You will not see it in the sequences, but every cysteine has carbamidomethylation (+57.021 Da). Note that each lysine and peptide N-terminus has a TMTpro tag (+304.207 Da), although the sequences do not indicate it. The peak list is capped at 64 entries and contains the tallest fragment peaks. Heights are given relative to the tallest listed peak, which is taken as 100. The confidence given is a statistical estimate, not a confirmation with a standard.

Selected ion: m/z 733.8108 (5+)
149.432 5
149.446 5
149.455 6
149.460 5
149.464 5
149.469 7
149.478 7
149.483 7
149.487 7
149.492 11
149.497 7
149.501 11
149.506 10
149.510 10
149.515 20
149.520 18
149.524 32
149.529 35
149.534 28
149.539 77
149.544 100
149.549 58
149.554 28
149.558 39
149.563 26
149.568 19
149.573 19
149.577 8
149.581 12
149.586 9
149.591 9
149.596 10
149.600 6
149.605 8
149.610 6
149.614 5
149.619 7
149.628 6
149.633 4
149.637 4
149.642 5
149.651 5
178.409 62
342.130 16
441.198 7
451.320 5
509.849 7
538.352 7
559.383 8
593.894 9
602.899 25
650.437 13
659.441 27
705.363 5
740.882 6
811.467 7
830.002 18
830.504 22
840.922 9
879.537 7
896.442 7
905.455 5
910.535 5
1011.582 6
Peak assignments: 451.32 -> y_1+ +K, 538.35 -> y_2+ +S, 811.47 -> y_4+ +CL, 910.54 -> y_5+ +V, 1011.58 -> y_6+ +T, 705.36 -> y_10++, 740.88 -> y_11++ +A, 840.92 -> y_13++ +AE, 509.85 -> b_4++, 559.38 -> b_5++ +V, 602.90 -> b_6++ +S, 659.44 -> b_7++ +I, 830.00 -> b_10++ +PED, 879.54 -> b_11++ +V, 896.44 -> y_14-NH3++, 593.89 -> b_6-H2O++, 650.44 -> b_7-H2O++, 830.50 -> b_10++ M+1
Peptide call: KPALVSIPEDVVQAEAGGM[+15.9949]HTVCLSK (prob. 98%)
PTMs: oxidation on M19; Calculated monoisotopic mass: 3664.0150 Da; Intensity explained: 19%; Bond coverage: 14 of 25; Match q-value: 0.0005; Protein: Regulator of chromosome condensation (RCC1, P18754); Location: 59-84; Measured neutral mass: 3664.018 Da; Order taken from the database: K1-L4, P8-D10, V12-Q13, A14-E15, G17-H20, C23-L24

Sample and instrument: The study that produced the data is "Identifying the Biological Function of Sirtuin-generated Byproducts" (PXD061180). Species: Homo sapiens. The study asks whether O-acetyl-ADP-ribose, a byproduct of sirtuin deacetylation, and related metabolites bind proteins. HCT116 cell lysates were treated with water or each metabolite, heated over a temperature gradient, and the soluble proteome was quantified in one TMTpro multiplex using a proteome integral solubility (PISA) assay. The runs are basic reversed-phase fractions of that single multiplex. The sample: strain: HCT116; material: cell lysate; extract: soluble fraction after 48-58 °C heat gradient; multiplexed treatments: water control, O-acetyl-ADP-ribose, ADP-ribose, nicotinamide, NAD, AMP (1 mM each). Digestion enzyme: trypsin. Instrument: Orbitrap Fusion Lumos (fragmentation by HCD).